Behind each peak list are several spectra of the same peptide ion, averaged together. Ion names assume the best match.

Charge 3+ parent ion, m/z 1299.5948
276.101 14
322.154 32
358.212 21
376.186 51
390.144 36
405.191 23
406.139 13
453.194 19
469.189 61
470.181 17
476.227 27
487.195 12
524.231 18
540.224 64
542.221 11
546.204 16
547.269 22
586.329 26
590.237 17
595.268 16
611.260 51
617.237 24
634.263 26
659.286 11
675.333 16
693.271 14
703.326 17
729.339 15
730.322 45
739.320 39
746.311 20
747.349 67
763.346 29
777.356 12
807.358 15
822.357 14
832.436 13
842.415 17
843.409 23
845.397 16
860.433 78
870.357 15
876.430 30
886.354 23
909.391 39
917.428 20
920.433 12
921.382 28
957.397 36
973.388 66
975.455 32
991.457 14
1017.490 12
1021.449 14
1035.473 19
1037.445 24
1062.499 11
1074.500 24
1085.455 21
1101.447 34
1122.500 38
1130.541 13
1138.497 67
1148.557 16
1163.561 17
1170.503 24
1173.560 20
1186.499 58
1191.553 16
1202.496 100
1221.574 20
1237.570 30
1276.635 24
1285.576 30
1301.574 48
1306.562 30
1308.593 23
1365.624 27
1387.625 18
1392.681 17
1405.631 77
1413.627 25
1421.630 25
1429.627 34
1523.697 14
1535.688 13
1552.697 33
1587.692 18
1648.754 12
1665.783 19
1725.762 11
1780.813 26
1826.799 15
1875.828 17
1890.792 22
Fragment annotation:
322.154 → y2
469.189 → y3
540.224 → y4
611.260 → y5
739.320 → y6
886.354 → y7
973.388 → y8
1101.447 → y9
1202.496 → y10
1301.574 → y11
1429.627 → y13
1587.692 → y15
1890.792 → y18
276.101 → b3
390.144 → b4
487.195 → b5
634.263 → b6
747.349 → b7
860.433 → b8
975.455 → b9
1062.499 → b10
1306.562 → b12
1405.631 → b13
1552.697 → b14
1665.783 → b15
1780.813 → b16
405.191 → y3-CH4SO
476.227 → y4-CH4SO
547.269 → y5-CH4SO
675.333 → y6-CH4SO
822.357 → y7-CH4SO
909.391 → y8-CH4SO
1037.445 → y9-CH4SO
542.221 → y9-H2O++
1138.497 → y10-CH4SO
1308.593 → y12-CH4SO
1365.624 → y13-CH4SO
1523.697 → y15-CH4SO
1725.762 → y17-CH4SO
1826.799 → y18-CH4SO
1237.570 → y23-H2O++
617.237 → b6-NH3
729.339 → b7-H2O
730.322 → b7-NH3
842.415 → b8-H2O
843.409 → b8-NH3
1387.625 → b13-H2O
1535.688 → b14-NH3
1648.754 → b15-NH3
832.436 → a8
358.212 → int(PFL)
376.186 → int(FID)
586.329 → int(PFLLD)
Leading candidate: SGMNPFLLDSEDVFIDLLTDSGTGAVTQSM(+15.99)QAAM(+15.99)M(+15.99)R
How sure: 99%
Monoisotopic mass: 3895.7624 Da; Species: Escherichia coli; Order not fixed by the main ion series: S1-M3, E11-D12, T19-S21, G22-T23, G24-A25, M35-R36

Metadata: Species sampled: Escherichia coli. Spectra were acquired by HCD fragmentation.